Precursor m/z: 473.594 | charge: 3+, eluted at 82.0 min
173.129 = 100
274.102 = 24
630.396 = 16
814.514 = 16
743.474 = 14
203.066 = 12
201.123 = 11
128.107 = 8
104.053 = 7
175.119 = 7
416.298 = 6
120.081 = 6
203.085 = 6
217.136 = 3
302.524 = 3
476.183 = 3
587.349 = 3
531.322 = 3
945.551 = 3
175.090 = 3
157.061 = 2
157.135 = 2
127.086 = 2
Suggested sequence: SLSDAMAIVDRLK
Conf.: near certain, 99%
Share of listed intensity explained: 85%
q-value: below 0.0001
Residues the ladder does not order: S1-L2, S3-A5, R11-K13
Marked peaks: 104.053: M immonium, 173.129: a(2), 175.090: int AM-CO, 201.123: b(2), 203.066: int SD, 203.085: int AM, 274.102: int SDA, 416.298: y(3), 531.322: y(4), 630.396: y(5), 743.474: y(6), 814.514: y(7), 945.551: y(8)

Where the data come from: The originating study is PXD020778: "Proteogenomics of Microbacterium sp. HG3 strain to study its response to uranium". The analysed material came from Microbacterium sp. Recorded for this sample: strain: HG3. Protease used: trypsin. What were the spectra measured on? Q Exactive HF.